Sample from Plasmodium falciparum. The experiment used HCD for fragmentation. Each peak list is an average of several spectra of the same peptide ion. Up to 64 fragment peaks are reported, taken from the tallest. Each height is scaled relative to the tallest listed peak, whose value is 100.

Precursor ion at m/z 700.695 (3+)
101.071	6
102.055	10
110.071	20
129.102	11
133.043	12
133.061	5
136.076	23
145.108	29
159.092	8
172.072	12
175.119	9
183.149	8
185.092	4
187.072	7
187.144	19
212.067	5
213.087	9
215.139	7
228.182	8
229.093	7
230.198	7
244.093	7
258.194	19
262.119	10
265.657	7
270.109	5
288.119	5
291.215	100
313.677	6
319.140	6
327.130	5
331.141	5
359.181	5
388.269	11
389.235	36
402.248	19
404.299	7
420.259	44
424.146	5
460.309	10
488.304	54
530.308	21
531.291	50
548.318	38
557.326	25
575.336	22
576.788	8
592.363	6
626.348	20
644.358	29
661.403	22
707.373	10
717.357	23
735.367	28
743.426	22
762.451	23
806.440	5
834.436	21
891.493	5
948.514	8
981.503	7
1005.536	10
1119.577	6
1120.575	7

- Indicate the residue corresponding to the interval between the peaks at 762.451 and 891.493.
  Here the gap is 129.042, a match for glutamate (E) with its residue mass of 129.043.

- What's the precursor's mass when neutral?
  2099.063 Da, the result of (m/z minus 1.00728) times 3.

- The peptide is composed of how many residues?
  Residue count: 16.

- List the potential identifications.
  [iTRAQ4plex]-LMVSC[Carbamidomethyl]VFNGGETIQEK[iTRAQ4plex], 0.99

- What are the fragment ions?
  y1 = 291.215 | y2 = 420.259 | y3 = 548.318 | y4 = 661.403 | y5 = 762.451 | y6 = 891.493 | y7 = 948.514 | y8 = 1005.536 | y9 = 1119.577 | b1 = 258.194 | b2 = 389.235 | b3 = 488.304 | b4 = 575.336 | b5 = 735.367 | b6 = 834.436 | b7 = 981.503 | y2-H2O = 402.248 | y3-H2O = 530.308 | y3-NH3 = 531.291 | y3-H2O++ = 265.657 | b4-H2O = 557.326 | b5-H2O = 717.357 | a1 = 230.198 | a3 = 460.309 | a5 = 707.373 | a6 = 806.440 | int. NG = 172.072 | int. GE = 187.072 | int. TI-CO = 187.144 | int. TI = 215.139 | int. NGG = 229.093 | int. GGE = 244.093 | int. FN = 262.119 | int. GET-H2O = 270.109 | int. GET = 288.119 | int. FNG = 319.140 | immonium Q = 101.071 | immonium E = 102.055 | immonium C(cam) = 133.043 | intact tag = 145.108 | y9 isotope = 1120.575